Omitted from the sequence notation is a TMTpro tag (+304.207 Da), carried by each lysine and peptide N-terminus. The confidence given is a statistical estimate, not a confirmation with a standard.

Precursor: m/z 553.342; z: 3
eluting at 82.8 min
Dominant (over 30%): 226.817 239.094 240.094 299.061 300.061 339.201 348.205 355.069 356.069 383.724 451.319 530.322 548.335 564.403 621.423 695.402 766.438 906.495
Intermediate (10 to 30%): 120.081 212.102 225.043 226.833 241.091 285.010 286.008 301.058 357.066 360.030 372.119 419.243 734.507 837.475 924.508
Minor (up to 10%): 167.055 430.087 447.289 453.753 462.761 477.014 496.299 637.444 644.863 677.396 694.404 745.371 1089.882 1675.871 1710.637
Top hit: AATFAASLGLK - very strong, 99%
Elemental formula: C64[13C]14H130N14[15N]4O20 | Calculated monoisotopic mass: 1657.0060 Da | Matched intensity: 41% | Observed mass: 1657.004 Da
Matched peaks: immonium F (120.081); b2 (447.289); y1 (451.319); b3-H2O (530.322); b3 (548.335); y2 (564.403); y3 (621.423); b4-H2O (677.396); b4 (695.402); y4 (734.507); b5 (766.438); b6 (837.475); b7-H2O (906.495); b7 (924.508)

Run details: The peptides come from proteins digested with trypsin. Acquisition was done on Orbitrap Fusion Lumos.